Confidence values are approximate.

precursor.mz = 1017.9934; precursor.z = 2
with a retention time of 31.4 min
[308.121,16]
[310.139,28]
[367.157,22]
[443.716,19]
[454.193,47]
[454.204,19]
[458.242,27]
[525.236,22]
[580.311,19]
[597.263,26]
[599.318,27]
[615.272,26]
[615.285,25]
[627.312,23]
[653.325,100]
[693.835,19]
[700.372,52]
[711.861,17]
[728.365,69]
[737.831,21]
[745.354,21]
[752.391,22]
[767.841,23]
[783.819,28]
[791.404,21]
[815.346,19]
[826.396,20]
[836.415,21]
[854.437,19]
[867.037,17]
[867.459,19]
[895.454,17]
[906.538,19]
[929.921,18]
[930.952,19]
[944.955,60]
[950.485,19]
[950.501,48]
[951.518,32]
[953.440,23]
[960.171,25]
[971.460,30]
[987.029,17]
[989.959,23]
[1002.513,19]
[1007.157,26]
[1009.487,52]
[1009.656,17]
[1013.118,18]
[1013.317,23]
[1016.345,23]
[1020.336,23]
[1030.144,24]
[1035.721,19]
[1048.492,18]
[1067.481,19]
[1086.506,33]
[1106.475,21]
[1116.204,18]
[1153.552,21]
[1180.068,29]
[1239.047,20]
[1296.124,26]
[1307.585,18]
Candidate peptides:
* EGLWEIENNPTVKASGYQ | 99%
Elemental formula: C90H135N23O31; Monoisotopic mass: 2033.9694 Da; Matched intensity: 40%; Bond coverage: 11 of 17; Source protein: Hepatoma-derived growth factor (Hdgf, P51859); Organism: Mus musculus; Neutral mass: 2033.972 Da; Order taken from the database: E1-E5, E7-N8, P10-T11
Identified fragments:
[308.121,16] unassigned
[310.139,28] y2
[367.157,22] y3
[443.716,19] unassigned
[454.193,47] y4
[454.204,19] unassigned
[458.242,27] unassigned
[525.236,22] y5
[580.311,19] unassigned
[597.263,26] b5-H2O
[599.318,27] unassigned
[615.272,26] b5
[615.285,25] unassigned
[627.312,23] unassigned
[653.325,100] y6
[693.835,19] unassigned
[700.372,52] unassigned
[711.861,17] unassigned
[728.365,69] b6
[737.831,21] unassigned
[745.354,21] unassigned
[752.391,22] y7
[767.841,23] unassigned
[783.819,28] unassigned
[791.404,21] b14^2
[815.346,19] unassigned
[826.396,20] b15-NH3^2
[836.415,21] y8-NH3
[854.437,19] b16-H2O^2
[867.037,17] unassigned
[867.459,19] unassigned
[895.454,17] unassigned
[906.538,19] unassigned
[929.921,18] unassigned
[930.952,19] unassigned
[944.955,60] b17^2
[950.485,19] unassigned
[950.501,48] y9
[951.518,32] unassigned
[953.440,23] b8-H2O
[960.171,25] unassigned
[971.460,30] b8
[987.029,17] unassigned
[989.959,23] unassigned
[1002.513,19] unassigned
[1007.157,26] unassigned
[1009.487,52] parent-NH3^2
[1009.656,17] unassigned
[1013.118,18] unassigned
[1013.317,23] unassigned
[1016.345,23] unassigned
[1020.336,23] unassigned
[1030.144,24] unassigned
[1035.721,19] unassigned
[1048.492,18] unassigned
[1067.481,19] b9-H2O
[1086.506,33] unassigned
[1106.475,21] unassigned
[1116.204,18] unassigned
[1153.552,21] unassigned
[1180.068,29] unassigned
[1239.047,20] unassigned
[1296.124,26] unassigned
[1307.585,18] unassigned

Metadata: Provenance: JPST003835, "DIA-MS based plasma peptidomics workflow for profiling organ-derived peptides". The specimen is from Mus musculus. Recorded for this sample: material: kidney; extract: endogenous peptide extract. No protease digestion was performed before the peptides were measured. The experiment used timsTOF HT as its mass spectrometer.